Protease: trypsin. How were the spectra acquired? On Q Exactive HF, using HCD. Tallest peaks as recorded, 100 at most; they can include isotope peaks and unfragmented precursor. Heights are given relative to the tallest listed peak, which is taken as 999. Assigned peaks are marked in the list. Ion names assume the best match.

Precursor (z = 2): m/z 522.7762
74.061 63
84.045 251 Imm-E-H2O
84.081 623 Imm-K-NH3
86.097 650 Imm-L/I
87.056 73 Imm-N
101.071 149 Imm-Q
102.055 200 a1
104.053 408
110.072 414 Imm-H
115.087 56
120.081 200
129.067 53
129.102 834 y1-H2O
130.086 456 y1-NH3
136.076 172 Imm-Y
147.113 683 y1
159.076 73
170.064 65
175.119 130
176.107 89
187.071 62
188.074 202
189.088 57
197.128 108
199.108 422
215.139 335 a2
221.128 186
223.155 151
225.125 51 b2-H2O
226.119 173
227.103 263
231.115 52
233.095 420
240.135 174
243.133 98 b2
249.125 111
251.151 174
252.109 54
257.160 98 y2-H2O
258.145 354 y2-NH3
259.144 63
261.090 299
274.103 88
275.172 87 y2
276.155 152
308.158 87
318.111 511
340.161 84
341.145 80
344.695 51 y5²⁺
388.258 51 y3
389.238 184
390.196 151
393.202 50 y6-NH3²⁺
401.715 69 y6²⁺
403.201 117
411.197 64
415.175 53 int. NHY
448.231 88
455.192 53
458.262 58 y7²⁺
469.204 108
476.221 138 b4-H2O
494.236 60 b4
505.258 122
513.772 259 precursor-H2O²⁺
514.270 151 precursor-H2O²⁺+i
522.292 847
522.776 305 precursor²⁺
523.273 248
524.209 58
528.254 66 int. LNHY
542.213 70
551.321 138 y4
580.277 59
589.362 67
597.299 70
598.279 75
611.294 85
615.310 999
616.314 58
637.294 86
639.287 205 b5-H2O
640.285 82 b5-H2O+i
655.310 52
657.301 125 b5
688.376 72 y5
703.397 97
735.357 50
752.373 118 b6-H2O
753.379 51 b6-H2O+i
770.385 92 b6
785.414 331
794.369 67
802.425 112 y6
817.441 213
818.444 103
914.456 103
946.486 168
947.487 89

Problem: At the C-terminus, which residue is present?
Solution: Lysine (K).

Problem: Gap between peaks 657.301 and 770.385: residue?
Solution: Observed difference: 113.084. Matching residue: leucine or isoleucine (L/I). Residue mass: 113.084.

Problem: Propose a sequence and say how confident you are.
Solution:
- ELNHYLQK (confidence 99%)